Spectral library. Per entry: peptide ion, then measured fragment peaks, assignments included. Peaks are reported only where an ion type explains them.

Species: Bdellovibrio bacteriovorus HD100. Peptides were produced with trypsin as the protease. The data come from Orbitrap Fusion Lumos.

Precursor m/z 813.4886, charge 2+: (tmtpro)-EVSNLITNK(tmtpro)
• 305.214 — 22 [cleaved tag]
• 406.263 — 10 [a1]
• 434.257 — 64 [b1]
• 451.320 — 39 [y1]
• 505.331 — 12 [a2]
• 533.325 — 42 [b2]
• 565.363 — 43 [y2]
• 620.358 — 22 [b3]
• 666.411 — 100 [y3]
• 706.406 — 8 [a4]
• 716.391 — 7 [b4-H2O]
• 734.400 — 58 [b4]
• 779.494 — 44 [y4]
• 804.486 — 18 [parent-H2O^2+]
• 804.977 — 45 [parent-NH3^2+]
• 819.488 — 21 [a5]
• 847.484 — 96 [b5]
• 892.579 — 17 [y5]
• 960.569 — 78 [b6]
• 1006.622 — 16 [y6]
• 1043.606 — 8 [b7-H2O]
• 1061.615 — 26 [b7]
• 1093.652 — 31 [y7]
• 1175.657 — 18 [b8]
• 1192.719 — 16 [y8]
Estimated confidence: 0.99

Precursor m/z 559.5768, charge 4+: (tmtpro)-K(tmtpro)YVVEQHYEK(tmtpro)
• 110.071 — 69 [immonium H]
• 305.215 — 13 [cleaved tag]
• 369.263 — 11 [b1^2+]
• 440.747 — 31 [y4^2+]
• 450.794 — 24 [b2^2+]
• 451.322 — 44 [y1]
• 498.298 — 12 [b7^3+]
• 500.328 — 53 [b3^2+]
• 549.863 — 65 [b4^2+]
• 562.353 — 11 [y2-H2O]
• 580.363 — 71 [y2]
• 614.384 — 96 [b5^2+]
• 678.412 — 100 [b6^2+]
• 743.426 — 84 [y3]
• 746.943 — 13 [b7^2+]
• 880.489 — 17 [y4]
Estimated confidence: 0.99